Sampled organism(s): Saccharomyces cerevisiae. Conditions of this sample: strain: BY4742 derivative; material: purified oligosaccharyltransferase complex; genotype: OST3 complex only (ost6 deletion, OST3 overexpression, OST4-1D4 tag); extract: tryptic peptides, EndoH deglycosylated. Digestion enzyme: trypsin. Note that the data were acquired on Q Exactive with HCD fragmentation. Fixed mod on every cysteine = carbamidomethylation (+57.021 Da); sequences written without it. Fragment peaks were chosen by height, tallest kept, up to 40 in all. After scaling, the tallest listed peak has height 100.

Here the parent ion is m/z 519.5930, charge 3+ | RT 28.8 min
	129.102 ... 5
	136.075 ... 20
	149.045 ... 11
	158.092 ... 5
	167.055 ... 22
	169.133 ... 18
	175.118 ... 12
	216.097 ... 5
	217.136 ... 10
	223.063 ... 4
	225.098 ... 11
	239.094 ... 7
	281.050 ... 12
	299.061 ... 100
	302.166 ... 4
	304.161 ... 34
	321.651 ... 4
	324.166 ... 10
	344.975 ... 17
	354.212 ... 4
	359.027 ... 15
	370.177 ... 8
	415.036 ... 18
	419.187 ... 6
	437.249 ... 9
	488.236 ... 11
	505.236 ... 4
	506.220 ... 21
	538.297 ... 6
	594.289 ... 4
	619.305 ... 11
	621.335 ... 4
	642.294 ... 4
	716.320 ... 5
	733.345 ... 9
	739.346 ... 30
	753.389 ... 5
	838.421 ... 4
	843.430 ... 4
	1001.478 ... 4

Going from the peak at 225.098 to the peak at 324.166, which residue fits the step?
A difference of 99.068 is observed; it matches valine (V), residue mass 99.068.

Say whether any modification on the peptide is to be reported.
None to report.

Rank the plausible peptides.
1. HSVLTTNANLSDER: confident, 99%

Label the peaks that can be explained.
- y1-NH3, 158.092
- y1, 175.118
- b2, 225.098
- y2, 304.161
- b3, 324.166
- y3, 419.187
- b4, 437.249
- y4, 506.220
- b5, 538.297
- y5, 619.305
- b6-H2O, 621.335
- y6-NH3, 716.320
- y6, 733.345
- b7, 753.389

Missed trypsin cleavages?
The peptide contains none.

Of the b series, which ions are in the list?
b2, b3, b4, b5 and b7.